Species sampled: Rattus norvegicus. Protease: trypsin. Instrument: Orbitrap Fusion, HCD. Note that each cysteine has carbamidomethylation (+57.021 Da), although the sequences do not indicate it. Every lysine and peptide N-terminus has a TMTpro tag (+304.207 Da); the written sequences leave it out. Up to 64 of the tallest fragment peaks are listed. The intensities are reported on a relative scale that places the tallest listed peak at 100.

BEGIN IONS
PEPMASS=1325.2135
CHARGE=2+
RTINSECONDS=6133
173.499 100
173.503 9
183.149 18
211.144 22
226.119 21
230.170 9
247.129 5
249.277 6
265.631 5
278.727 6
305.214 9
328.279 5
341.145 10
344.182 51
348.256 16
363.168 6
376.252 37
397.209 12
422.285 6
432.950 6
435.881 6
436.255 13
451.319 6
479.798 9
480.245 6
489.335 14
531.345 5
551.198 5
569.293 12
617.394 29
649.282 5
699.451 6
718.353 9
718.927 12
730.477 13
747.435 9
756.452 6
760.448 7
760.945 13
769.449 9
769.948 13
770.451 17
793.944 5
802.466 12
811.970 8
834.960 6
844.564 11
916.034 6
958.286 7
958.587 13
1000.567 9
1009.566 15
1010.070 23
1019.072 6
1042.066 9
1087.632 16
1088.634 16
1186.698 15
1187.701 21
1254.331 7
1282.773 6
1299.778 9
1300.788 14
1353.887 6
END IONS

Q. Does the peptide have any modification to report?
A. Yes. Modification entry: oxidation on M12.

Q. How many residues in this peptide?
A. Residues: 21.

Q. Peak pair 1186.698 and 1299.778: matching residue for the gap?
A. Taking the difference yields 113.080, in agreement with leucine or isoleucine (L/I), residue mass 113.084.

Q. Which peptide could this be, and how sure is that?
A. ALQLLDEVLHTM[Oxidation]PIADPQPLD
P(correct): 0.99

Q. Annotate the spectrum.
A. 247.129 y2, 305.214 intact tag, 341.145 internal DPQ, 344.182 y3, 348.256 a1, 376.252 b1, 397.209 internal PIAD, 436.255 internal PQPL, 489.335 b2, 569.293 y5, 617.394 b3, 718.927 b10^2, 730.477 b4, 760.448 b11-18^2, 769.449 b11^2, 769.948 b11^2+i, 770.451 b11^2+2i, 958.587 b6, 1087.632 b7, 1088.634 b7+i, 1186.698 b8, 1187.701 b8+i, 1299.778 b9, 1300.788 b9+i

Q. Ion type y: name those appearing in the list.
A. y2, y3 and y5.